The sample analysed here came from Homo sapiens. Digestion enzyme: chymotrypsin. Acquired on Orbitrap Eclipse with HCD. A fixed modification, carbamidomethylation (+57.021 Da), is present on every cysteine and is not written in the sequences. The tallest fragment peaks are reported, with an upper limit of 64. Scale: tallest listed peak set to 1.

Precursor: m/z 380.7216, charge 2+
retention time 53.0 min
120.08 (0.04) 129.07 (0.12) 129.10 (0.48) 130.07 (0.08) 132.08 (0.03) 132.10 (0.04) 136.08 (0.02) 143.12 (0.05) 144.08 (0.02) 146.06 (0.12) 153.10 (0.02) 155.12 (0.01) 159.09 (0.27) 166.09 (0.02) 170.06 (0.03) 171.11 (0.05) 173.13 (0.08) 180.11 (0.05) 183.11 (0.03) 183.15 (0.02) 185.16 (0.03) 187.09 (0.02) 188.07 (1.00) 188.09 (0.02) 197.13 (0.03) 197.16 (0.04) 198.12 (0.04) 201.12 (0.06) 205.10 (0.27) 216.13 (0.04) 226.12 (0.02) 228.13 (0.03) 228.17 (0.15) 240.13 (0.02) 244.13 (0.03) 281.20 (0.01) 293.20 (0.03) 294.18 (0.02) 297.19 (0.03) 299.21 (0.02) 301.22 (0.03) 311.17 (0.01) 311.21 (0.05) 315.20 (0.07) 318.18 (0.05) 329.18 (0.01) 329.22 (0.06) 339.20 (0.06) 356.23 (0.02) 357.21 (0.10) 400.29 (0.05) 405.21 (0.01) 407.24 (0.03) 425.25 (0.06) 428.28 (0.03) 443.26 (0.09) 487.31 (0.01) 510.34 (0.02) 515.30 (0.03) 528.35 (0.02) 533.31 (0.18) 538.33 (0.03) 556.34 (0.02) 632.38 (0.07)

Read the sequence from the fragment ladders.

Charge 2+ and m/z 380.7216 put the neutral mass of the precursor at 759.429 Da.

In the y series, reading runs from the C-terminus and begins at water plus a proton (19.018):
y1 205.10: +186.08 = W
y2 318.18: +113.08 = L/I
y3 405.21: +87.03 = S
y4 533.31: +128.10 = K
y5 632.38: +99.07 = V
Subtracting the last y ion from MH+: 128.06 = a gap that could be Q, or A + G

The b ladder begins at 1.007 (a proton) and is read from the N-terminus:
b 129.07: +128.06 = a gap that could be Q, or A + G
b 228.13: +99.06 = V
b 356.23: +128.10 = K
b 443.26: +87.03 = S
b 556.34: +113.08 = L/I
Remainder from the last b ion to MH+ minus water: 186.09 = W

Result: <128.06>VKSLW, incomplete where a mass is shown. L stands for leucine or isoleucine, which have the same mass.

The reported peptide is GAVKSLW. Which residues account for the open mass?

GA weighs 128.059, for the gap of 128.06.
The whole peptide comes to 759.428 Da, against 759.429 measured.

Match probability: 99%
Annotated peaks: 129.07 is b2+, 159.09 is imm. W, 187.09 is y1-H2O+, 205.10 is y1+, 228.13 is b3+, 297.19 is VKS-H2O internal, 299.21 is AVK internal, 311.21 is KSL-H2O internal, 315.20 is VKS internal, 318.18 is y2+, 329.22 is KSL internal, 339.20 is b4-NH3+, 356.23 is b4+, 405.21 is y3+, 425.25 is b5-H2O+, 428.28 is VKSL internal, 443.26 is b5+, 515.30 is y4-H2O+, 528.35 is a6+, 533.31 is y4+, 538.33 is b6-H2O+, 556.34 is b6+, 632.38 is y5+